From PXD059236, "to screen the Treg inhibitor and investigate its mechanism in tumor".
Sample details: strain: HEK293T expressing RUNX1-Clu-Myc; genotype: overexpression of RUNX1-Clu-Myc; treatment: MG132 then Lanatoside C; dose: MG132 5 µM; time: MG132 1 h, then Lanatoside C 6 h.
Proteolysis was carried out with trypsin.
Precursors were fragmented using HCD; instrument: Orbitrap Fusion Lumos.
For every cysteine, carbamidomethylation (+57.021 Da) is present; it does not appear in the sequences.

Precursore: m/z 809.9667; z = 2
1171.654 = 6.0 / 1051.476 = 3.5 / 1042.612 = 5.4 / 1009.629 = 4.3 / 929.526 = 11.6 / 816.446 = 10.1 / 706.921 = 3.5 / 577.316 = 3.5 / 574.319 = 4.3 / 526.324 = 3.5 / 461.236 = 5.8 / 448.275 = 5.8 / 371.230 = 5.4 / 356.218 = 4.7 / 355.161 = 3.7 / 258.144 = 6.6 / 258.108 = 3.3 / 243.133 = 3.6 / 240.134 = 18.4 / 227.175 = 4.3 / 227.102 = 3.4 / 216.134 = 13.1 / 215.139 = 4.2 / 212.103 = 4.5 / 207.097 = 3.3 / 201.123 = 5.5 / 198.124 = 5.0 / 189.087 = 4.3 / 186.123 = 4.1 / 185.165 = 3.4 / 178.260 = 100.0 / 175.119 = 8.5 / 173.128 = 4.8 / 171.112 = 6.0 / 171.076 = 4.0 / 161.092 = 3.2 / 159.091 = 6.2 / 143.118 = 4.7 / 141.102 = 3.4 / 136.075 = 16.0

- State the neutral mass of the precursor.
  M = (m/z − 1.00728) × 2 = 1617.919 Da.

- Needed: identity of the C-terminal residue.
  Threonine, i.e. T.

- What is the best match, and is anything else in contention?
  STSKGIEILLEKLST
Confidence in the match: 0.99

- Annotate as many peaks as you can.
  161.092 is a2, 171.076 is b2-H2O, 189.087 is b2, 207.097 is y2, 258.108 is b3-H2O, 356.218 is internal IEI, 371.230 is internal LEK, 448.275 is y4, 461.236 is b5, 574.319 is b6, 577.316 is y5, 706.921 is b13++, 816.446 is b8, 929.526 is b9, 1042.612 is b10, 1171.654 is b11

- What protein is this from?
  Pumilio homolog 3 (PUM3, Q15397), residues 634 to 648.

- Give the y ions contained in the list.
  y2, y4 and y5.

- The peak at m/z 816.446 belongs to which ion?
  It is b8 at m/z 816.446: the first 8 residues (STSKGIEI), charge 1+.

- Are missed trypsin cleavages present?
  missed=2; after K4 and K12.